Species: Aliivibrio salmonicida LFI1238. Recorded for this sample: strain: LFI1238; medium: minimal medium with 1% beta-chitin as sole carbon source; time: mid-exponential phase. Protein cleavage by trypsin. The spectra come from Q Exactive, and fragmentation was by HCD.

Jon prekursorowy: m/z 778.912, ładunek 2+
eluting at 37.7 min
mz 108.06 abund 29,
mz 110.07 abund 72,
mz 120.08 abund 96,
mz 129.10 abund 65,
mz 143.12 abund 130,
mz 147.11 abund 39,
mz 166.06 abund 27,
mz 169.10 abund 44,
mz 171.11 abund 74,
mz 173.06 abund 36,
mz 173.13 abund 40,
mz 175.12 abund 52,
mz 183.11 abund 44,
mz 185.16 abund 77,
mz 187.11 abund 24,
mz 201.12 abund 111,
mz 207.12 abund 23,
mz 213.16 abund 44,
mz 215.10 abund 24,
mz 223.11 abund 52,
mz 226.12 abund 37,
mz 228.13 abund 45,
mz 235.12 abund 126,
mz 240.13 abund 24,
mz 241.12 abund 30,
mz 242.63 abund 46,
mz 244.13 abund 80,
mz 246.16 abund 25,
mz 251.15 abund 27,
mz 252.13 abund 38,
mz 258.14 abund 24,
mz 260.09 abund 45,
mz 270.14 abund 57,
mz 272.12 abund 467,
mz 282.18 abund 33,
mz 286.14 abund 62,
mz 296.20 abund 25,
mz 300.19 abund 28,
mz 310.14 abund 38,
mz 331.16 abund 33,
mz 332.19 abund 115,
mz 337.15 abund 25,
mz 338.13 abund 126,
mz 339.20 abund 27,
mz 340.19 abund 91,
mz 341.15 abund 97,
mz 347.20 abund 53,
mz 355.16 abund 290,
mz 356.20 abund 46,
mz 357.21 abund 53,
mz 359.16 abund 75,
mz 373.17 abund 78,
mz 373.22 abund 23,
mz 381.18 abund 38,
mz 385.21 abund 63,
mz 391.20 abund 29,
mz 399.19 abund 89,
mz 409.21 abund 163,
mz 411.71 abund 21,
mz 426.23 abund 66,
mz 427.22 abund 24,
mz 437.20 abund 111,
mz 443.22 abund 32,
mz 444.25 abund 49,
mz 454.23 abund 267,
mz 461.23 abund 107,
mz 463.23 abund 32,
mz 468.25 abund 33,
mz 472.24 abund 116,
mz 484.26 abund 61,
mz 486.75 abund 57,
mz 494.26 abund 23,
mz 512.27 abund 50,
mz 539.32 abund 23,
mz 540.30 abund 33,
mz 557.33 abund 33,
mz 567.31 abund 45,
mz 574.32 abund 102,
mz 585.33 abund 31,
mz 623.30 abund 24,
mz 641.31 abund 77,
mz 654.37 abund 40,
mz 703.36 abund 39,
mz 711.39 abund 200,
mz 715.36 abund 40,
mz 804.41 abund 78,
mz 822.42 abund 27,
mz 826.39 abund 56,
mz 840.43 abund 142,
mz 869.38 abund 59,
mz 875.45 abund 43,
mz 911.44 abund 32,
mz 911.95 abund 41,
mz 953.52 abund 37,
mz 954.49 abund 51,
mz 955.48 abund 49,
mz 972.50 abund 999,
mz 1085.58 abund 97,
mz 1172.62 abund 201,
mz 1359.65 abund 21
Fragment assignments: 147.11: y1 +K | 332.19: y3 +GQ | 461.23: y4 +E | 574.32: y5 +L | 703.36: y6 +E | 804.41: y7 +T | 875.45: y8 +A | 972.50: y9 +P | 486.75: y9(2+) | 1085.58: y10 +L | 1172.62: y11 +S | 173.06: b2 +GD | 272.12: b3 +V | 385.21: b4 +I | 472.24: b5 +S | 585.33: b6 +L | 129.10: y1-18 | 258.14: y2-17 | 443.22: y4-18 | 954.49: y9-18 | 955.48: y9-17 | 454.23: b5-18 | 567.31: b6-18 | 244.13: a3 | 357.21: a4 | 444.25: a5 | 557.33: a6 | 169.10: int(PA) | 173.13: int(IS-28) | 183.11: int(IS-18) | 185.16: int(VI-28) | 187.11: int(DV-28) | 201.12: int(IS) | 213.16: int(VI) | 215.10: int(DV) | 252.13: int(PAT-18) | 270.14: int(PAT) | 282.18: int(LPA) | 300.19: int(VIS) | 399.19: int(PATE) | 512.27: int(PATEL) | 641.31: int(PATELE)
Peptide call: GDVISLPATELEGQK (99%)
Modified residues: none; Formula: C67H113N17O25; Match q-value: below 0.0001; Taxon: Aliivibrio salmonicida; Measured neutral mass: 1555.809 Da; Residues whose order the peaks leave open: G1-D2, G13-Q14